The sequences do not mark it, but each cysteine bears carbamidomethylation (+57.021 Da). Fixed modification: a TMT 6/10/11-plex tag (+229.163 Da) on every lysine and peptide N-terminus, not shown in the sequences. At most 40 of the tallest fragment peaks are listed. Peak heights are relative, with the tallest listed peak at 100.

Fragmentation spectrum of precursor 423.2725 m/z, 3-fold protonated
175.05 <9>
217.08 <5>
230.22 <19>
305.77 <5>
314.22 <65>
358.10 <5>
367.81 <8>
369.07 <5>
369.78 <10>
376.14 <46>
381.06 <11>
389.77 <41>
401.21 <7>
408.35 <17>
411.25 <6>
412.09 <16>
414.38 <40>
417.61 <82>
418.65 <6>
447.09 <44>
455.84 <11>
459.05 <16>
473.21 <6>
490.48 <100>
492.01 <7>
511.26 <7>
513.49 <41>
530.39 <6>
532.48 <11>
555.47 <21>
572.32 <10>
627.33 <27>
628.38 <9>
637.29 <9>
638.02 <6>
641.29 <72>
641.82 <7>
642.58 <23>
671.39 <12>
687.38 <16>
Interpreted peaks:
ion	m/z
y1 +K	376.14
y2 +N	490.48
y3 +H	627.33
y3 2+	314.22
b2 +AL	414.38
b3 +V	513.49
b4 +Q	641.29
b5 2+ +H	389.77
b6 2+ +N	447.09
precursor-H2O 3+	417.61
y3 isotope	628.38
Leading candidate: ALVQHNK
Posterior probability: 95%
Modifications: only the fixed ones; Elemental formula: C51[13C]8H100N14[15N]2O14; Calculated mass: 1266.7814 Da; Precursor mass error: +11.2 ppm; Share of listed intensity explained: 66%; Bonds covered: 5 of 6; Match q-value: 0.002; Protein: Periplasmic chaperone PpiD (ppiD, P0ADY1); Residues: 488-494; Species: Escherichia coli; Neutral mass: 1266.796 Da; Order not shown by the fragments: A1-L2

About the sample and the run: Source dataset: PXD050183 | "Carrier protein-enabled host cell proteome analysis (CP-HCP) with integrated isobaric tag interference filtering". The biological material was derived from Escherichia coli. The peptides come from proteins digested with trypsin. Measured on Orbitrap Fusion (CID). Fragments were measured at unit resolution, so match them within 0.5 m/z.